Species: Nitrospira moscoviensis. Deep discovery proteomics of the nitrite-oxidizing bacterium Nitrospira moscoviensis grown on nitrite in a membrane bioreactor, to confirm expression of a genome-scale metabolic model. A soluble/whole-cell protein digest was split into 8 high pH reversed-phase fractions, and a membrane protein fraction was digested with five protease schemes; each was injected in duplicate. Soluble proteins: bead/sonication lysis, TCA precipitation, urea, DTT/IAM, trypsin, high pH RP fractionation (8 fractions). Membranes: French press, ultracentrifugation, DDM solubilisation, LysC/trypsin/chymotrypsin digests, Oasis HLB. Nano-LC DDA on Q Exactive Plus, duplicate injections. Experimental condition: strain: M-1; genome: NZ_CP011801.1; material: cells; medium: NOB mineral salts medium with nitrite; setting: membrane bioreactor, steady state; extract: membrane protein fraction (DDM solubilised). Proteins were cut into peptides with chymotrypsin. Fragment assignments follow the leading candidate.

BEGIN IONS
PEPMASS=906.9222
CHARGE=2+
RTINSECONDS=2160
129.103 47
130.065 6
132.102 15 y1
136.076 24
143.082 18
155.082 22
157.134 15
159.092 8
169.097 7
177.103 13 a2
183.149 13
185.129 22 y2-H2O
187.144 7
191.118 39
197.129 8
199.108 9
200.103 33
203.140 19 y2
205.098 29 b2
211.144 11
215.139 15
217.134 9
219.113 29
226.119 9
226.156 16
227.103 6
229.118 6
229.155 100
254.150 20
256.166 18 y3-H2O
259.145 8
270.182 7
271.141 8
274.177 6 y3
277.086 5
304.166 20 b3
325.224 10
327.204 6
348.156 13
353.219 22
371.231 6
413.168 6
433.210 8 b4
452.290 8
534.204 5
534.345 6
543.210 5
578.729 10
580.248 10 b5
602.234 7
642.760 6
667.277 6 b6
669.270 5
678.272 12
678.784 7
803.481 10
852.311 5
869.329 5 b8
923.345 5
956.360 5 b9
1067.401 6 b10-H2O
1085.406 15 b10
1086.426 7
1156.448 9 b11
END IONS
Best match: GFVEM[+15.9949]SSDSEAQAAIAAL (very high, 99%)
Intensity explained: 24% | Bonds covered: 12 of 17 | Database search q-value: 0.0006 | Protein match: Putative RNA-binding protein RbpA (rbpA, A0A0K2GGK5) | Position in protein: 47-64 | Species: Nitrospira moscoviensis | Neutral mass: 1811.830 Da